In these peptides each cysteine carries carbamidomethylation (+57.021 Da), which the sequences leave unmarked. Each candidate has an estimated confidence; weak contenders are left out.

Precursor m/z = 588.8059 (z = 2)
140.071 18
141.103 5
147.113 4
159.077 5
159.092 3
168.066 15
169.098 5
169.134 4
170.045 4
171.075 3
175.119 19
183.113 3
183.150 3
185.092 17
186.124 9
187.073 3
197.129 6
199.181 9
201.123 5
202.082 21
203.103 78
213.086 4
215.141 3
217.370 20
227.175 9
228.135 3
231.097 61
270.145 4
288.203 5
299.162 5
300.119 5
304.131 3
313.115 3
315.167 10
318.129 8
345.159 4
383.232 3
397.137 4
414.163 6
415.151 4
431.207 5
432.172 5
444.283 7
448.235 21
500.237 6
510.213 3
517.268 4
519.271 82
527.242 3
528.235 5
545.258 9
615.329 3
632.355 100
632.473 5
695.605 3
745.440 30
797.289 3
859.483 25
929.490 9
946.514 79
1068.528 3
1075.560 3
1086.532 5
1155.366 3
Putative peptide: TESNLLACIR (prob. 0.99)
Modified residues: only the fixed ones | Molecular formula: C48H85N15O17S | Precursor mass error: +0.3 ppm | Backbone bonds with an ion: 9 of 9 | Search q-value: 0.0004 | Specificity: one end was not made by the enzyme
Fragment matches: 175.119 -> y1; 288.203 -> y2; 448.235 -> y3; 519.271 -> y4; 632.355 -> y5; 745.440 -> y6; 859.483 -> y7; 946.514 -> y8; 1075.560 -> y9; 231.097 -> b2; 318.129 -> b3; 432.172 -> b4; 545.258 -> b5; 431.207 -> y3-NH3; 615.329 -> y5-NH3; 929.490 -> y8-NH3; 213.086 -> b2-H2O; 300.119 -> b3-H2O; 414.163 -> b4-H2O; 415.151 -> b4-NH3; 527.242 -> b5-H2O; 528.235 -> b5-NH3; 203.103 -> a2; 199.181 -> int. LL-CO; 202.082 -> int. SN; 227.175 -> int. LL; 228.135 -> int. NL; 315.167 -> int. SNL; 345.159 -> int. LAC

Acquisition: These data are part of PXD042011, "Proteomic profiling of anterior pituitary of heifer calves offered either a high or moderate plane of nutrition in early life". Species of origin: Bos taurus. The sample: material: anterior pituitary; treatment: high plane of nutrition; time: 21 weeks of age. The protein sample was treated with trypsin for digestion. Instrument: Q Exactive HF (fragmentation by HCD).